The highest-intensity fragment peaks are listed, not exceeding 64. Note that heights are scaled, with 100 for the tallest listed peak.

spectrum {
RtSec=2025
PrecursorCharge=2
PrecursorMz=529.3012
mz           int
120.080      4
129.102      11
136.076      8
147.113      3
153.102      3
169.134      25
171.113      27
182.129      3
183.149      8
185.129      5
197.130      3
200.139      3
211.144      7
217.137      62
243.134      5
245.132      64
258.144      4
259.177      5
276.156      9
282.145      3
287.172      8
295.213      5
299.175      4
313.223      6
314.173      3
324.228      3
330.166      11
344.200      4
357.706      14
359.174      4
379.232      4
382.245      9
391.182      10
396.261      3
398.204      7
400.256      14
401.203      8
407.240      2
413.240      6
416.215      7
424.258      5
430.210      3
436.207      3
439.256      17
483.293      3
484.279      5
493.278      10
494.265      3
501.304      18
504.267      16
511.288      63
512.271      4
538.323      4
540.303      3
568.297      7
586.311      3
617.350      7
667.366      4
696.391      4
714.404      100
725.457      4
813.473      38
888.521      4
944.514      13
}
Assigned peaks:
129.102  y1-18
147.113  y1
169.134  int. VP-28
183.149  int. PI-28
197.130  int. VP
211.144  int. PI
217.137  a2
245.132  b2
258.144  y2-18
276.156  y2
324.228  int. PIL
344.200  b3
357.706  y6^2+
391.182  y3
407.240  y7^2+
439.256  int. PILD
504.267  y4
568.297  int. PILDE
617.350  y5
696.391  y6-18
714.404  y6
813.473  y7
944.514  y8
Hits:
1) IMVPILDEK [99%]
Modifications: none
Elemental formula: C48H84N10O14S
Calculated mass: 1056.5889 Da
Precursor mass error: -1.0 ppm
Explained intensity: 59%
Bond coverage: 8 of 8
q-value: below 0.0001
Source protein: Isoleucine--tRNA ligase (ileS, F0REU4)
Observed mass: 1056.588 Da
Residues whose order the peaks leave open: none

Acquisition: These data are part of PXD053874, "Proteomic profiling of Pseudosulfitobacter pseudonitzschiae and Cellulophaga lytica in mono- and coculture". The study's record names Cellulophaga lytica and Pseudosulfitobacter pseudonitzschiae. Recorded for this sample: material: cells from agar colonies; medium: RMAR agar (1.2% agar). Enzyme used for proteolysis: trypsin. Fragmentation by HCD; spectra measured on Orbitrap Exploris 480.